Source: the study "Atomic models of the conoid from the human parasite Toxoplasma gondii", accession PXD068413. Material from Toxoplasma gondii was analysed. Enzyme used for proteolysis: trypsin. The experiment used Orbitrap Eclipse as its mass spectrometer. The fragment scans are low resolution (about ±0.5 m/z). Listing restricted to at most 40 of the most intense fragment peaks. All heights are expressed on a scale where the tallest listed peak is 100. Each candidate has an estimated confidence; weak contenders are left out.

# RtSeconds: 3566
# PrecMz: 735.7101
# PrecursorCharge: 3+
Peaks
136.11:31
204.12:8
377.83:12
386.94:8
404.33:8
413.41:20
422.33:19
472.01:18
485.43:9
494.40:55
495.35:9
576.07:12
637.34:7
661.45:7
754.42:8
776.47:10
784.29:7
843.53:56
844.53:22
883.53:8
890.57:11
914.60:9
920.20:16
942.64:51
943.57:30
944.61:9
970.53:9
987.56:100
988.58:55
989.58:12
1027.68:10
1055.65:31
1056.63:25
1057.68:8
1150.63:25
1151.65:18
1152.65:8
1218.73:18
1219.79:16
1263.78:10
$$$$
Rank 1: QRAESISAVLYPNDNTLEGK
Confidence in the match: high, 99%
Mods: none; Theoretical neutral mass: 2204.1073 Da; Matched intensity: 86%; Cleavages seen: 9 of 19; Protein's organism: Toxoplasma gondii; Measured neutral mass: 2204.108 Da; Order taken from the database: Q1-S7, N15-E18, G19-K20
Explained peaks: 136.11 [immonium Y], 204.12 [y2], 386.94 [b7^2+], 413.41 [b8-H2O^2+], 422.33 [b8^2+], 472.01 [b9^2+], 494.40 [y9^2+], 576.07 [y10^2+], 661.45 [y6], 754.42 [b7-H2O], 776.47 [y7], 843.53 [b8], 844.53 [b8 iso1], 890.57 [y8], 914.60 [a9], 942.64 [b9], 943.57 [b9 iso1], 970.53 [y9-NH3], 987.56 [y9], 988.58 [y9 iso1], 1027.68 [a10], 1055.65 [b10], 1056.63 [b10 iso1], 1150.63 [y10], 1151.65 [y10 iso1], 1218.73 [b11], 1219.79 [b11 iso1], 1263.78 [y11]